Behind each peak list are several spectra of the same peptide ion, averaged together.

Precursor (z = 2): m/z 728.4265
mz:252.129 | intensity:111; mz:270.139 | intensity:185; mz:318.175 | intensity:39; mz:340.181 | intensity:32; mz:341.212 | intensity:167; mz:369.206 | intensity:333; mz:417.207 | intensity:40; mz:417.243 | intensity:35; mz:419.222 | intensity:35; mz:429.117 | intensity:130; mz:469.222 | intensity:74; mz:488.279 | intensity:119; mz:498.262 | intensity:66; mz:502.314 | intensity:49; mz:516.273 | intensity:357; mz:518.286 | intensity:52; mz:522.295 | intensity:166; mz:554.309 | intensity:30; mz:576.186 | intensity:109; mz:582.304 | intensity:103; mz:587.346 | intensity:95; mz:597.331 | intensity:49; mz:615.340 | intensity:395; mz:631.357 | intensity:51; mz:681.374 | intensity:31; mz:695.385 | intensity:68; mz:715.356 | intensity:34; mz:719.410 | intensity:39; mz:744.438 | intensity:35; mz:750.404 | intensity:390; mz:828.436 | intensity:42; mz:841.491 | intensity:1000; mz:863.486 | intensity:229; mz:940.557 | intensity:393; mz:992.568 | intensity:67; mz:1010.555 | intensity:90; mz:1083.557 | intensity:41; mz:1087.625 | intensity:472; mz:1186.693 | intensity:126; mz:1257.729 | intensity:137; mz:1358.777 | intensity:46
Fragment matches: 502.314: y4; 631.357: y5; 744.438: y6; 841.491: y7; 940.557: y8; 1087.625: y9; 1186.693: y10; 1257.729: y11; 1358.777: y12; 270.139: b3; 369.206: b4; 516.273: b5; 615.340: b6; 1083.557: b10; 252.129: b3-H2O; 498.262: b5-H2O; 597.331: b6-H2O; 341.212: a4; 488.279: a5; 587.346: a6; 719.410: parent-H2O²⁺; 318.175: internal-AVF; 340.181: internal-PLE; 417.243: internal-AVFV; 419.222: internal-TAVF; 469.222: internal-PLEE; 582.304: internal-PLEEI; 695.385: internal-PLEEIL
Proposed sequence: PTAVFVPLEEILK, probability 99%
Mods: none
Theoretical neutral mass: 1454.8385 Da
Bonds covered: 10 of 12

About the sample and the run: This sample is of Zea mays origin. Dissociation method: CID.